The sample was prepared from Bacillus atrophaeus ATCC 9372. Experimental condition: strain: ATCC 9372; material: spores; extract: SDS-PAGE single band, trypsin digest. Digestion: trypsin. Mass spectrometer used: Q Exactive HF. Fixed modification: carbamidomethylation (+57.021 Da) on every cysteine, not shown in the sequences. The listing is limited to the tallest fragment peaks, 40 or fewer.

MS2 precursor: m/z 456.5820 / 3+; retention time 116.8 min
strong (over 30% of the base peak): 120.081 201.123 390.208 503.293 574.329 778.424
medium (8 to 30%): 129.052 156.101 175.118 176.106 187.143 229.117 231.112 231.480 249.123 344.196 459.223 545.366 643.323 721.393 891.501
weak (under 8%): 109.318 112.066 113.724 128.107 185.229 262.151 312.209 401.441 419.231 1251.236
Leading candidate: DIFTIGFAIQSR
Estimated probability: 0.99
Modifications: none; Formula: C63H98N16O18; Calculated mass: 1366.7245 Da; Mass error: -0.2 ppm; Intensity explained: 76%; Bonds covered: 9 of 11; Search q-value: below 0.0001; Source protein: Pyruvate carboxylase (BATR1942_05205, A0ABM5LVT0); Neutral mass: 1366.724 Da; Order not fixed by the main ion series: D1-I2, F3-T4
Peaks accounted for: 201.12 = a2 | 120.08 = immonium F | 503.29 = y4 | 778.42 = y7 | 390.21 = y3 | 574.33 = y5 | 891.50 = y8 | 229.12 = b2 | 721.39 = y6 | 249.12 = int(FT) | 175.12 = y1 | 459.22 = b4-H2O | 231.11 = int(FT-H2O) | 262.15 = y2